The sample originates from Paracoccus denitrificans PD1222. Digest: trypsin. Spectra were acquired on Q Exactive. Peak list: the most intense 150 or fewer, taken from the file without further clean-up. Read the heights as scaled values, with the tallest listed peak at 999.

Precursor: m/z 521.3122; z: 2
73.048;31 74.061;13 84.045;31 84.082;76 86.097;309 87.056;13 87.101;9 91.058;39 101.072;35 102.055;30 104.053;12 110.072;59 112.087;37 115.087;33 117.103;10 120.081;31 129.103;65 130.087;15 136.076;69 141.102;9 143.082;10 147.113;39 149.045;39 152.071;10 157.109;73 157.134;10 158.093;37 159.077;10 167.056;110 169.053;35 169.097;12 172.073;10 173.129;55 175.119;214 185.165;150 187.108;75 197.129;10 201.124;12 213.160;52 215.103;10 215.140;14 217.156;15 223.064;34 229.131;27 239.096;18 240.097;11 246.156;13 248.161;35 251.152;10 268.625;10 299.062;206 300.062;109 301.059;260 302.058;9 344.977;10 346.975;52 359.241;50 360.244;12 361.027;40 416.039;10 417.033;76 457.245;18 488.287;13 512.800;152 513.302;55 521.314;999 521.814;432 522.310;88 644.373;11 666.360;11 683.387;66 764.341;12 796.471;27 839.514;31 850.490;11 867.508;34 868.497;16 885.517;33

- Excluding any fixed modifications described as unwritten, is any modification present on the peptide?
  No, nothing to report.

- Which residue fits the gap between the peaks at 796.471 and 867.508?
  Taking the difference yields 71.037, in agreement with alanine (A), residue mass 71.037.

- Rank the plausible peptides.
  RQIGVELAR
Estimated confidence: 0.99
Alternative assignments: none close

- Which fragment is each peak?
  175.119: y1
246.156: y2
359.241: y3
488.287: y4
644.373: y6
885.517: y8
683.387: b6
796.471: b7
867.508: b8
157.109: y1-H2O
158.093: y1-NH3
229.131: y2-NH3
868.497: y8-NH3
666.360: b6-NH3
839.514: a8
512.800: parent-NH3²⁺
521.314: parent²⁺
84.045: imm(E-H2O)
86.097: imm(L/I)
101.072: imm(Q)
102.055: imm(E)
112.087: imm(R-NH3)
87.101: imm(L/I)+i
360.244: y3+i
513.302: parent-NH3²⁺+i
521.814: parent²⁺+i